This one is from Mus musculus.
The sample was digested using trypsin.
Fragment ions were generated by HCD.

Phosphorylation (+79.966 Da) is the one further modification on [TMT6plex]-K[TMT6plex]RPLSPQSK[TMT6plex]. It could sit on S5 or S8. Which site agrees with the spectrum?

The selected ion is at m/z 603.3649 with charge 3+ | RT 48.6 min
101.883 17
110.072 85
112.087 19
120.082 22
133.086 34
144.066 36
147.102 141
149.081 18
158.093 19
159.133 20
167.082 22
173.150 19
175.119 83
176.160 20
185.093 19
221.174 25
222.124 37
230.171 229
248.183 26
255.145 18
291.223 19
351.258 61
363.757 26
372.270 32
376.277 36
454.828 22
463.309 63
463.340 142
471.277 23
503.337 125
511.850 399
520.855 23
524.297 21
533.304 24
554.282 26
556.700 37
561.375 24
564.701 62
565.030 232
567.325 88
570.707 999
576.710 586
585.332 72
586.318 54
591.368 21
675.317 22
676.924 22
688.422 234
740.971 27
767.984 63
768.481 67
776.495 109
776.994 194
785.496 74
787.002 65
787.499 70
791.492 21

The evidence from y_2 at 463.309, y_3 at 591.368 and y_4 at 688.422 fits S5 and not S8. The peptide is [TMT6plex]-K[TMT6plex]RPLS[Phospho]PQSK[TMT6plex]; the site is S5.

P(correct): 0.98
Ions assigned:
  112.09 imm R-NH3
  230.17 tag ion
  363.76 b_2-NH3²⁺
  372.27 b_2²⁺
  376.28 y_1
  463.31 y_2
  511.85 b_5-H3PO4²⁺
  570.71 precursor-H3PO4³⁺
  591.37 y_3
  688.42 y_4